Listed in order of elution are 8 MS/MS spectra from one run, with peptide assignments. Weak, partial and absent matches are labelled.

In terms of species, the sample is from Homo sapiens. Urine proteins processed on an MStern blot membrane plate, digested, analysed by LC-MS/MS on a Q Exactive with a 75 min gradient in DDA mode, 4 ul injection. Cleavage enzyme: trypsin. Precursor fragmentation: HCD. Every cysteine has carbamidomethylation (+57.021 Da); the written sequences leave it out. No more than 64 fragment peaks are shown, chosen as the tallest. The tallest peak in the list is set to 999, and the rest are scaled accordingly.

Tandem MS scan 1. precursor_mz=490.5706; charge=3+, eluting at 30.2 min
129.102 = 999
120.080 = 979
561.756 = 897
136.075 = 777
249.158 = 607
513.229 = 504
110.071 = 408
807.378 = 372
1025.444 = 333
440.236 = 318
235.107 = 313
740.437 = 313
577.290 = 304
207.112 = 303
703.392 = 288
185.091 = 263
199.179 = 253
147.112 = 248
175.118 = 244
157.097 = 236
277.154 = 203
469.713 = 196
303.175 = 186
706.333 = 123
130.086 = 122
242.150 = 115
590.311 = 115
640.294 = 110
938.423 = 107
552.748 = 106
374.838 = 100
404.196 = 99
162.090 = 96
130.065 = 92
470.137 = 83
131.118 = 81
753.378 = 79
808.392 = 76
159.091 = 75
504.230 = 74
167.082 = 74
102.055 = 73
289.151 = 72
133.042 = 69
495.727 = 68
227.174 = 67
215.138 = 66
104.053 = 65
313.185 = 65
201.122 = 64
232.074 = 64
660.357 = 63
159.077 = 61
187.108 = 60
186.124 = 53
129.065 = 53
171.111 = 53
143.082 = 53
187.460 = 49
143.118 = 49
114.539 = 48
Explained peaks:
y1+ +R: 175.118
y3+ +AG: 303.175
y4+ +H: 440.236
y5+ +H: 577.290
y5++: 289.151
y6+ +E: 706.333
y7+ +T: 807.378
y7++: 404.196
y8+ +M: 938.423
y8++: 469.713
y9+ +S: 1025.444
y9++: 513.229
y10++ +P: 561.756
y10+++: 374.838
b2+ +FS: 235.107
y9-H2O++: 504.230
y10-H2O++: 552.748
a2+: 207.112
int(AG): 129.065
int(PS-CO): 157.097
int(PS-H2O): 167.082
int(PS): 185.091
int(SI): 201.122
imm. E: 102.055
imm. M: 104.053
imm. H: 110.071
imm. F: 120.080
Top hit: FSIPSMTEHHAGR
Assignment confidence: 0.70
Next best: FSIPSMTQ[+0.9840]HHAGR [0.20]
More than one sequence is compatible with the scan.

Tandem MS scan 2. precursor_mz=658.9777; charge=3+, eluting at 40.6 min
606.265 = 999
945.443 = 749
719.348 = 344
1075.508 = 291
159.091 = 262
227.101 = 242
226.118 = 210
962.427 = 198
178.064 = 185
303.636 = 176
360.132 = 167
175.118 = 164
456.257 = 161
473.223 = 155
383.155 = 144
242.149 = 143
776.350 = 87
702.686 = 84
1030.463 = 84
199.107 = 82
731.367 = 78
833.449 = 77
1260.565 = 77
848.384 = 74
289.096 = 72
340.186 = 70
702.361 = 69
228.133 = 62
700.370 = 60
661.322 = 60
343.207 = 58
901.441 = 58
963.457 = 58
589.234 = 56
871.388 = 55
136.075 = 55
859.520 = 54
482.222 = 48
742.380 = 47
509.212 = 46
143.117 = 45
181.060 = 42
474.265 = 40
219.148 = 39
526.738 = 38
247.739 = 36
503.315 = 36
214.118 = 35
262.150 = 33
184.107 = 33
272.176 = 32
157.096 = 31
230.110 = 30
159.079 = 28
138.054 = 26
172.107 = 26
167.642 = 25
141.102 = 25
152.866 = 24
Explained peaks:
y1+ +R: 175.118
y2+ +S: 262.150
y4+ +SC: 509.212
y5+ +P: 606.265
y5++: 303.636
y6+ +L: 719.348
y7+ +E: 848.384
y8+ +P: 945.443
y10+ +WE: 1260.565
b2+ +CQ: 289.096
b3+ +A: 360.132
y5-NH3+: 589.234
int(EP-CO): 199.107
int(EP): 227.101
int(LN): 228.133
int(PEL): 340.186
imm. W: 159.091
Top hit: CQALNKWEPELPSCSR
Assignment confidence: 0.99
Modifications: only the fixed ones
Error: +1.3 ppm

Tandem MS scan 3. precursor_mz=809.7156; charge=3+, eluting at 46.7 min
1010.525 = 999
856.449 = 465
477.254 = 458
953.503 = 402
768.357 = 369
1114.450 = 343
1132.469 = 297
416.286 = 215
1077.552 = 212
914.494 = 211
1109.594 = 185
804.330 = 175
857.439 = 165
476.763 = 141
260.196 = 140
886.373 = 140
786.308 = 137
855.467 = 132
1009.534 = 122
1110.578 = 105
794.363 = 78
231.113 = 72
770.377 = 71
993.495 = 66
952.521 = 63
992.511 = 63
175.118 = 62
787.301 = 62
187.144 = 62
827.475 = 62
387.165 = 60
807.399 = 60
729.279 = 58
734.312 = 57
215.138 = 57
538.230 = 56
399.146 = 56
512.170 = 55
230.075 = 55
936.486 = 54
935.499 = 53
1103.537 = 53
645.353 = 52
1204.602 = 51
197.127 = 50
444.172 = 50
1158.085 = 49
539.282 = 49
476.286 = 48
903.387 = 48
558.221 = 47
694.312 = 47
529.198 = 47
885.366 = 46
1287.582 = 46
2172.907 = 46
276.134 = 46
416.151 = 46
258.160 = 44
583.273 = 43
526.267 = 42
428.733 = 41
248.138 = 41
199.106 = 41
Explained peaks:
y2+ +IK: 260.196
y4+ +GV: 416.286
y6+ +NN[+0.9840]: 645.353
y8+ +PN: 856.449
y8++: 428.733
y9+ +P: 953.503
y9++: 477.254
y10+ +G: 1010.525
y11+ +V: 1109.594
b2+ +QF: 276.134
b7+: 804.330
b8+ +V: 903.387
b10+ +ND: 1132.469
y9-NH3+: 936.486
y10-NH3+: 993.495
b3-NH3+: 387.165
b7-H2O+: 786.308
b7-NH3+: 787.301
b8-NH3+: 886.373
b10-H2O+: 1114.450
a2+: 248.138
int(ND): 230.075
int(DVND): 444.172
Top hit: QFQNGNDVNDWVGPPNNN[+0.9840]GVIK
Assignment confidence: 0.85
Next best: QFQNGNDVNDWVGPPNN[+0.9840]NGVIK [0.10]
Localization is not certain.
Modifications: deamidation on N18
Error: -0.1 ppm

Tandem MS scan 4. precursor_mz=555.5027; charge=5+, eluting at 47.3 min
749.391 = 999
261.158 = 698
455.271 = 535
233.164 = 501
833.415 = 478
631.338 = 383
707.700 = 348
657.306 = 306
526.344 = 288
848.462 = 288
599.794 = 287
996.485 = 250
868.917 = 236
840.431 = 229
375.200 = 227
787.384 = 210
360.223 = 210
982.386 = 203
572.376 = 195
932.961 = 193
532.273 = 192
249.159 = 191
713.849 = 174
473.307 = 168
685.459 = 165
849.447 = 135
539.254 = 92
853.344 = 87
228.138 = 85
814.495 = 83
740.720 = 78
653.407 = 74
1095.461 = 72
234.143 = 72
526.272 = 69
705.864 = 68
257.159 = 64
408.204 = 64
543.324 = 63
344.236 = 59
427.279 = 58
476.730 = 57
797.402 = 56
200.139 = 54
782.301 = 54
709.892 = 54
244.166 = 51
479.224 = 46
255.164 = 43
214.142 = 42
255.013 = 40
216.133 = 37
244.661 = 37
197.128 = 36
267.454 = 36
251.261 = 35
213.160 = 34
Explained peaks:
y2+ +SK: 234.143
y8++: 476.730
y10++ +FV: 599.794
y11++ +D: 657.306
y12++ +I: 713.849
y13++ +F: 787.384
y14++ +Y: 868.917
y15++ +K: 932.961
y18+++ +AGK: 707.700
y19+++ +V: 740.720
y22+++ +VQV: 849.447
b4+: 455.271
b4++: 228.138
b6+ +VV: 653.407
y2-H2O+: 216.133
int(AGK): 257.159
Top hit: ARVQVVAGKKYFIDFVARETTCSK
Assignment confidence: 0.99
Modifications: only the fixed ones
Error: +0.9 ppm

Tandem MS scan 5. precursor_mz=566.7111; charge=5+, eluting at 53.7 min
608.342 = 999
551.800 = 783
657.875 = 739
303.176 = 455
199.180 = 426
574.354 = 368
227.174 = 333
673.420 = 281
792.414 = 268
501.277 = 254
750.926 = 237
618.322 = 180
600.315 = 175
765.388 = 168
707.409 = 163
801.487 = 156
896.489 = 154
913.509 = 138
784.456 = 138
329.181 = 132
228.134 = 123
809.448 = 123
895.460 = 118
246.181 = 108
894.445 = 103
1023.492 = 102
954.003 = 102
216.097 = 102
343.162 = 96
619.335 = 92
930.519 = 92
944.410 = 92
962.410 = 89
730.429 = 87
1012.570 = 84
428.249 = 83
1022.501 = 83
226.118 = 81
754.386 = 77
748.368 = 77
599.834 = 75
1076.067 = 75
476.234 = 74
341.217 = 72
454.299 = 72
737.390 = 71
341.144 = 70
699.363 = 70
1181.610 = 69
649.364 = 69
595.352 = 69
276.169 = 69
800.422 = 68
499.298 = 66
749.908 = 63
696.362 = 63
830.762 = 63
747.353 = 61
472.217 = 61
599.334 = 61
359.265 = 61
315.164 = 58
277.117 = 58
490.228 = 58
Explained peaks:
y3+ +AGR: 303.176
y9++: 501.277
y10++ +T: 551.800
y11++ +I: 608.342
y12++ +V: 657.875
y13++ +V: 707.409
y14++ +S: 750.926
y17++ +GSF: 896.489
y18++ +D: 954.003
y22+++: 792.414
b2+ +IL: 227.174
b4+ +LN: 454.299
b11+: 1181.610
y11-H2O++: 599.334
y11-NH3++: 599.834
y12-NH3++: 649.364
a2+: 199.180
int(PQ): 226.118
int(LN): 228.134
int(PQD): 341.144
int(LLN): 341.217
Top hit: ILLNPQDKDGSFSVVITGLRKEDAGR isolated at M+1
Assignment confidence: 0.90
Modifications: none

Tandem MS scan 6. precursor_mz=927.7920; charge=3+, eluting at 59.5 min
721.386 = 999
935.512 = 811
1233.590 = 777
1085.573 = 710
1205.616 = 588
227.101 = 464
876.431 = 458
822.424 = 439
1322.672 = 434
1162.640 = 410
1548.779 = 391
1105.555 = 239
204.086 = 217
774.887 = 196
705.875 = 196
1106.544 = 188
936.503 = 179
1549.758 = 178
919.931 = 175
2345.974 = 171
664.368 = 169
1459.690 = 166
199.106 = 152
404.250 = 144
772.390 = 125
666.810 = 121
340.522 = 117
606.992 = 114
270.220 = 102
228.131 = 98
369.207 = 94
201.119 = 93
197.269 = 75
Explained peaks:
y4+: 404.250
y6+ +PY: 664.368
y7+ +G: 721.386
y8+ +T: 822.424
y9+ +L: 935.512
y12+ +GGI: 1162.640
y13+ +C: 1322.672
y15+ +PE: 1548.779
y15++: 774.887
b7+: 876.431
b10+ +TQQ: 1233.590
b12+ +PE: 1459.690
int(PE-CO): 199.106
int(PE): 227.101
Top hit: GFTVRWETQQPECGGILTGPYGSIK
Assignment confidence: 0.90
Modifications: only the fixed ones
Error: -1.8 ppm

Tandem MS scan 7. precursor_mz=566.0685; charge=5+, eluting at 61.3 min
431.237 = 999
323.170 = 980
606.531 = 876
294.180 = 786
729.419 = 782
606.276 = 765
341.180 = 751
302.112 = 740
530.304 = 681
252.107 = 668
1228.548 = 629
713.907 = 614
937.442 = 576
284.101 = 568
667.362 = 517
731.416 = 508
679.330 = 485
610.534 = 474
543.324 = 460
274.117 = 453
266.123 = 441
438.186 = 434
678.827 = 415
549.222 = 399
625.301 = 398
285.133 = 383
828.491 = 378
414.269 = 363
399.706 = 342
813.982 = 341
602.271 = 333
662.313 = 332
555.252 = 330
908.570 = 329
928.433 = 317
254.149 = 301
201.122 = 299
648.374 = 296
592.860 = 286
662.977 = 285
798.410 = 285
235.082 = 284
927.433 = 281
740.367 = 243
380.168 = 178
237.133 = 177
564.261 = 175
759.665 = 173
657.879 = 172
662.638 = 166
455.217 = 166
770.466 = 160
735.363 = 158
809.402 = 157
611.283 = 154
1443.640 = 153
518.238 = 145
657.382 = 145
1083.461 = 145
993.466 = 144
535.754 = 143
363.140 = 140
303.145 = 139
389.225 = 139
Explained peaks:
y2+ +FK: 294.180
y3+ +H: 431.237
y4+ +V: 530.304
y5+ +H: 667.362
y6+ +M: 798.410
y6++: 399.706
y7+ +E: 927.433
y9+ +DW: 1228.548
y10++ +K: 678.827
y11++ +L: 735.363
y14++ +PCF: 937.442
y14+++: 625.301
y7-H2O++: 455.217
y14-H2O++: 928.433
b5-H2O+: 555.252
int(NHQ): 380.168
int(WNH): 438.186
int(PCFL): 518.238
y10++ iso1: 679.330
Top hit: EGSIWNHQPCFLKDWEMHVHFK isolated at M+1
Assignment confidence: 0.90
Modifications: only the fixed ones

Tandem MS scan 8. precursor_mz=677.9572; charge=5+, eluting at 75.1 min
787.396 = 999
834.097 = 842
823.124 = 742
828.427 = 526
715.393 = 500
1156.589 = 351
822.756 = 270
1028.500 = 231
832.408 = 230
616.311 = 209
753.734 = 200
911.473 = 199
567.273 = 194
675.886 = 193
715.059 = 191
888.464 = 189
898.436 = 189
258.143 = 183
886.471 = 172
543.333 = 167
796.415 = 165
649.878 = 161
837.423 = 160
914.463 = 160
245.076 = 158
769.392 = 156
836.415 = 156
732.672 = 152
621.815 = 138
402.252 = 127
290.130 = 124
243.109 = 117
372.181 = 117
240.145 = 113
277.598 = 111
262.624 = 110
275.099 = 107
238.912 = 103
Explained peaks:
y4+: 567.273
y7+ +SLF: 914.463
y8+ +N: 1028.500
y9+ +K: 1156.589
y17+++: 715.059
y20+++ +NQD: 834.097
b5+: 543.333
b7+ +DE: 787.396
b8+ +V: 886.471
y2-NH3+: 258.143
b7-H2O+: 769.392
Top hit: MKGLIDEVNQDFTNRINKLKNSLFEYQK
Assignment confidence: 0.90
Modifications: none
Error: -0.1 ppm